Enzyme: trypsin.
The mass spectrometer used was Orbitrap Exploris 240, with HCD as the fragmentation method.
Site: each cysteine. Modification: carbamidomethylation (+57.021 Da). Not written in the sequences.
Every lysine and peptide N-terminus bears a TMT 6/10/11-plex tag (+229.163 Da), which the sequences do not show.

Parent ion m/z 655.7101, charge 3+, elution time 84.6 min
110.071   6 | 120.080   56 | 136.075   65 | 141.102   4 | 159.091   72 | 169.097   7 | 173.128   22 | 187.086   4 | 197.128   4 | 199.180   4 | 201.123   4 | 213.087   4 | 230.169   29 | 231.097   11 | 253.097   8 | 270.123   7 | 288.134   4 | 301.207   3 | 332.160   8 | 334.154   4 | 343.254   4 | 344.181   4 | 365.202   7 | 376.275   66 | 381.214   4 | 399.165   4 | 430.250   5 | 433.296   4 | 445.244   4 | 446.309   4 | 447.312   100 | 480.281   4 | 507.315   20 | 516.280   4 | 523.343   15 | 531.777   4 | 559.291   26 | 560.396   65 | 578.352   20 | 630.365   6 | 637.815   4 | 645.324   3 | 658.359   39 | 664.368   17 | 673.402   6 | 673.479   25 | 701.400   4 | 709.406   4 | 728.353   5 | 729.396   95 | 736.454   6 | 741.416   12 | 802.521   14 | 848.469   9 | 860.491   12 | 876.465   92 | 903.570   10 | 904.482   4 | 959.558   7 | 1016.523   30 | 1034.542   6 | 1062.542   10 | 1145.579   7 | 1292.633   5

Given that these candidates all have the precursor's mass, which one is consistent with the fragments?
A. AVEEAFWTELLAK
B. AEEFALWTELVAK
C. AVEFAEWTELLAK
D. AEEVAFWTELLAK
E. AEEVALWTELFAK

Which one? D, AEEVAFWTELLAK.

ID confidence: very high
Annotation:
120.08  Imm-F
159.09  Imm-W
213.09  int(TE-H2O)
230.17  whole tag
231.10  int(TE)
270.12  int(WT-H2O)
288.13  int(WT)
301.21  b1+
334.15  int(FW)
344.18  int(TEL)
376.28  y1+
430.25  b2+
447.31  y2+
559.29  b3+
560.40  y3+
630.37  a4+
658.36  b4+
673.48  y4+
701.40  a5+
729.40  b5+
802.52  y5+
848.47  a6+
876.47  b6+
903.57  y6+
1034.54  a7+
1062.54  b7+
1145.58  b8-H2O+
1292.63  b9+
Another precursor seems to contribute: MFGVPVVVAVNVFK [z=3] - y2+ 523.34, b4+ 664.37, y4+ 736.45, b6+ 860.49, b7+ 959.56